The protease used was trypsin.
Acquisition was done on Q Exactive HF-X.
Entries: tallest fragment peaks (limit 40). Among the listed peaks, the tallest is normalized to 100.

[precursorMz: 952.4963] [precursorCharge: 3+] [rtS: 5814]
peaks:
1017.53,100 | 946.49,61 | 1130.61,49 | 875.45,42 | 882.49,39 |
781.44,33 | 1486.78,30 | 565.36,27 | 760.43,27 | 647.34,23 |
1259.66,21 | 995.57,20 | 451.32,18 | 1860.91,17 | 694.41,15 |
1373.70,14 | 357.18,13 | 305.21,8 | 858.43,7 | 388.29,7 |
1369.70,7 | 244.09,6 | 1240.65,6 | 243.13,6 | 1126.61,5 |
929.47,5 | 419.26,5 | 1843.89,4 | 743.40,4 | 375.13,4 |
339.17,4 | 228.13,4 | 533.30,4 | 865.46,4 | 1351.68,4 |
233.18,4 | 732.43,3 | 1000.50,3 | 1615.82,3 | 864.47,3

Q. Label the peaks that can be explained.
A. 451.32 (y_1); 565.36 (y_2); 694.41 (y_3); 781.44 (y_4); 882.49 (y_5); 995.57 (y_6); 1126.61 (y_7); 1240.65 (y_8); 1369.70 (y_9); 419.26 (b_1); 533.30 (b_2); 647.34 (b_3); 760.43 (b_4); 875.45 (b_5); 946.49 (b_6); 1017.53 (b_7); 1130.61 (b_8); 1259.66 (b_9); 1373.70 (b_10); 1486.78 (b_11); 1615.82 (b_12); 1860.91 (b_14); 864.47 (y_5-H2O); 865.46 (y_5-NH3); 1351.68 (y_9-H2O); 743.40 (b_4-NH3); 858.43 (b_5-NH3); 929.47 (b_6-NH3); 1000.50 (b_7-NH3); 1843.89 (b_14-NH3); 732.43 (a_4); 228.13 (int NI); 243.13 (int IE); 244.09 (int EN); 339.17 (int IEN-H2O); 357.18 (int IEN); 375.13 (int ENM); 305.21 (cleaved tag)

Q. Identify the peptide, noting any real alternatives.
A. (tmtpro)-NNNIDAAIENIENMLTSENK(tmtpro)
Chance of being right: 99%

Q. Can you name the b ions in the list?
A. b1, b2, b3, b4, b5, b6, b7, b8, b9, b10, b11, b12 and b14.

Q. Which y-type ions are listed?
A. y1, y2, y3, y4, y5, y6, y7, y8 and y9.